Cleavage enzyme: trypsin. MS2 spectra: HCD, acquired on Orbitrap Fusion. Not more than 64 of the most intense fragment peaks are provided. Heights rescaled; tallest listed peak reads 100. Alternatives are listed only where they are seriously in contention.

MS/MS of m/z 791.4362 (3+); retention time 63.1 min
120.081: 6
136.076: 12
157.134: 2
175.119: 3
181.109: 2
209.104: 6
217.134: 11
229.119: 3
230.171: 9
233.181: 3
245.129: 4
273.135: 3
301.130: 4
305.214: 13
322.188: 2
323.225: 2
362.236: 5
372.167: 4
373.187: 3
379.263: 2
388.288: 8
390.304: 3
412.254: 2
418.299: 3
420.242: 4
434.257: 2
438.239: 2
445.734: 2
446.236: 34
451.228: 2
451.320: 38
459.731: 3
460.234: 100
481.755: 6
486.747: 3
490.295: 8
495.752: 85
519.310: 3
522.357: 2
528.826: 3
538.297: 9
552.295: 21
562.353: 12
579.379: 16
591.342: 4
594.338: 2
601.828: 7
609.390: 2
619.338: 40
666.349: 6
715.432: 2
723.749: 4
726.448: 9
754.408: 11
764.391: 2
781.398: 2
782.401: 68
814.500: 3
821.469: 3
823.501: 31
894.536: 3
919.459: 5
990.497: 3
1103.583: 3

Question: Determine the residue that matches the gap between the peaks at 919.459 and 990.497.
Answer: The difference is 71.038, which corresponds to alanine (A), residue mass 71.037.

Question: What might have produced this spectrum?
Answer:
#1 [TMTpro]-GQEYHAIVEFAPFQK[TMTpro] (near certain)

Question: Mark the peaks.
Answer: 120.081 imm(F), 136.076 imm(Y), 181.109 internal HA-CO, 209.104 internal HA, 217.134 internal PF-CO, 229.119 internal VE, 245.129 internal PF, 273.135 internal YH-CO, 301.130 internal YH, 305.214 cleaved tag, 322.188 internal HAI, 362.236 b1, 372.167 internal YHA, 373.187 internal PFQ, 412.254 y4 2+, 451.228 b5-H2O 2+, 451.320 y1, 460.234 b5 2+, 486.747 b6-H2O 2+, 490.295 b2, 495.752 b6 2+, 552.295 b7 2+, 562.353 y2-NH3, 579.379 y2, 591.342 a3, 601.828 b8 2+, 619.338 b3, 666.349 b9 2+, 726.448 y3, 754.408 a4, 764.391 b4-H2O, 782.401 b4, 823.501 y4, 894.536 y5, 919.459 b5, 990.497 b6, 1103.583 b7

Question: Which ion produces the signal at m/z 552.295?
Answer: The ion at m/z 552.295 is b7 2+, corresponding to the first 7 residues (GQEYHAI), charge 2+.

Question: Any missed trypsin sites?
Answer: Missed sites: 0.

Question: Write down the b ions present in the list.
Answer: b1, b2, b3, b4, b5, b6, b7, b8 and b9.